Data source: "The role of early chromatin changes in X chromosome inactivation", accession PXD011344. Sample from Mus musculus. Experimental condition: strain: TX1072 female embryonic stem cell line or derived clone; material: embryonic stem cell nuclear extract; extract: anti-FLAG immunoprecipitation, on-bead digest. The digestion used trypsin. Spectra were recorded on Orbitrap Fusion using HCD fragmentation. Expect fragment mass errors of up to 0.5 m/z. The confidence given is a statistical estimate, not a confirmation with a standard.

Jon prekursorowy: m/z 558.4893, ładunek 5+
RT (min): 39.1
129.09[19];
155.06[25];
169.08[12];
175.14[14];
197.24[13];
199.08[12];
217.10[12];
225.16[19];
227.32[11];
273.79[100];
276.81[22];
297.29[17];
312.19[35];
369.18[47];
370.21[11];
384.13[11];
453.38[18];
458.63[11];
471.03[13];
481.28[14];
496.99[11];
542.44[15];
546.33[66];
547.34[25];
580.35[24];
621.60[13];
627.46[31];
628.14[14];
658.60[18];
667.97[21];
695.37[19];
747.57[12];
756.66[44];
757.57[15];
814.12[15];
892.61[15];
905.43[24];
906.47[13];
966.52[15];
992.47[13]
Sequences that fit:
1) ESIPAKSPVPGVDPVVSHSPFDPHHR, 0.90
Modified residues: none; Backbone bonds with an ion: 11 of 25; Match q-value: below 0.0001; Source protein: Nuclear receptor corepressor 1 (Ncor1, Q5RIM6); Residues whose order the peaks leave open: E1-S2, I3-V9, P10-V12, P14-V15, V16-H18, P20-D22
Fragment ions: 175.14 = y1, 312.19 = y2, 225.16 = y3++, 546.33 = y4, 273.79 = y4++, 905.43 = y7, 453.38 = y7++, 992.47 = y8, 496.99 = y8++, 658.60 = y11++, 756.66 = y13++, 814.12 = y14++, 627.46 = y17+++, 217.10 = b2, 747.57 = y13-H2O++, 199.08 = b2-H2O, 695.37 = b7-H2O, 547.34 = y4 M+1, 906.47 = y7 M+1